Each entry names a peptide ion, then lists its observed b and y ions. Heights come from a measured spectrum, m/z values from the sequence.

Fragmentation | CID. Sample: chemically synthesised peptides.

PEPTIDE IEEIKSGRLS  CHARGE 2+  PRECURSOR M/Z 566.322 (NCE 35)
243.134	40 (b2);
260.148	2 (y5^2);
324.195	6 (y6^2);
372.177	69 (b3);
375.235	3 (y3);
380.737	12 (y7^2);
432.257	28 (y4);
445.259	34 (y8^2);
457.259	30 (b8^2);
485.261	21 (b4);
509.780	27 (y9^2);
513.801	29 (b9^2);
519.289	100 (y5);
613.356	4 (b5);
647.383	87 (y6);
700.388	8 (b6);
760.468	41 (y7);
889.510	28 (y8);
913.510	4 (b8);
1018.553	3 (y9)

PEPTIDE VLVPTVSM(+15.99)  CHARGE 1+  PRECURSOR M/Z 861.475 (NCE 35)
253.085	1 (y2);
312.228	1 (b3);
352.154	2 (y3);
510.329	9 (b5);
550.254	100 (y5);
609.397	27 (b6);
649.323	13 (y6);
696.429	5 (b7)

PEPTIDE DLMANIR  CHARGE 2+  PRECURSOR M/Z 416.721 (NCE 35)
175.119	3 (y1);
229.118	41 (b2);
288.203	3 (y2);
302.665	13 (y5^2);
359.207	3 (y6^2);
360.159	21 (b3);
402.246	11 (y3);
431.196	6 (b4);
473.283	56 (y4);
545.239	2 (b5);
604.324	100 (y5);
658.323	1 (b6)

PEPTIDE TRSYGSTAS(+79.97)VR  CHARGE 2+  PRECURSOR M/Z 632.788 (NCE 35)
258.156	21 (b2);
274.187	100 (y2);
283.140	2 (b5^2);
307.139	2 (y5^2);
326.656	1 (b6^2);
345.188	4 (b3);
377.180	14 (b7^2);
379.166	4 (y7^2);
441.186	15 (y3);
460.697	2 (y8^2);
496.198	6 (b9^2);
504.213	23 (y9^2);
508.251	19 (b4);
512.223	4 (y4);
545.732	12 (b10^2);
565.273	46 (b5);
582.264	14 (y10^2);
613.271	26 (y5);
652.305	11 (b6);
700.303	3 (y6);
753.353	12 (b7);
757.324	11 (y7);
824.390	20 (b8);
920.387	4 (y8);
991.388	10 (b9);
1007.419	12 (y9);
1090.456	16 (b10)

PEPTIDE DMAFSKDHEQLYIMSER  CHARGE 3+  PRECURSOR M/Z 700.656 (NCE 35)
247.075	28 (b2);
304.162	3 (y2);
318.112	30 (b3);
340.657	1 (b6^2);
391.194	17 (y3);
398.171	2 (b7^2);
399.694	3 (y6^2);
456.236	3 (y7^2);
465.180	11 (b4);
466.700	3 (b8^2);
520.266	4 (y8^2);
522.234	49 (y4);
531.221	23 (b9^2);
552.212	6 (b5);
584.787	6 (y9^2);
595.251	39 (b10^2);
635.318	71 (y5);
651.793	39 (b11^2);
653.316	22 (y10^2);
680.307	2 (b6);
710.830	4 (y11^2);
733.324	20 (b12^2);
774.877	19 (y12^2);
789.867	10 (b13^2);
795.334	4 (b7);
798.381	85 (y6);
818.393	68 (y13^2);
855.387	8 (b14^2);
891.928	94 (y14^2);
898.903	7 (b15^2);
911.466	30 (y7);
927.446	100 (y15^2);
932.393	13 (b8);
963.424	5 (b16^2);
1039.524	21 (y8);
1061.436	6 (b9);
1168.567	4 (y9);
1189.494	1 (b10);
1305.626	2 (y10)